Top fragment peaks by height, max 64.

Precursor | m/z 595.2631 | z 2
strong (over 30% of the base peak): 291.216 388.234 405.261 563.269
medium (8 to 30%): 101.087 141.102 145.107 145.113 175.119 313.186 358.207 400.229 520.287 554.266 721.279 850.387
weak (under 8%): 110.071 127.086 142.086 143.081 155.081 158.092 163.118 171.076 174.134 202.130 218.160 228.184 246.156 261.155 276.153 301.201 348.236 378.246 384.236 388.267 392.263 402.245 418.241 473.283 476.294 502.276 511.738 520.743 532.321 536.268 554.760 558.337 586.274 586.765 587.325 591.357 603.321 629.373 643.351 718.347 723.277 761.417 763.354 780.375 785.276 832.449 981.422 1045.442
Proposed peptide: (+144.10)-MSC(+57.02)M(+15.99)DNK(+144.10)
Confidence: 0.80
Other contenders: (+144.10)-M(+15.99)SC(+57.02)MDNK(+144.10) (confidence 0.15)
The fragments leave the site open.
Protein's organism: Homo sapiens
Assigned peaks for the leading candidate: 276.153 -> b1 | 291.216 -> y1 | 388.234 -> y2-NH3 | 405.261 -> y2 | 502.276 -> y3-H2O | 520.287 -> y3 | 563.269 -> precursor-CH4SO++ | 603.321 -> y4-CH4SO | 721.279 -> b5-CH4SO | 763.354 -> y5-CH4SO | 785.276 -> b5 | 850.387 -> y6-CH4SO

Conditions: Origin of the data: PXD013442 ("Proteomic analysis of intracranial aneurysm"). Species: Homo sapiens. The sample: material: brain vessel tissue; groups in itraq mix: control and three intracranial aneurysm subgroups (pooled). Proteins were proteolysed with trypsin. Run on LTQ Orbitrap, fragmented with HCD.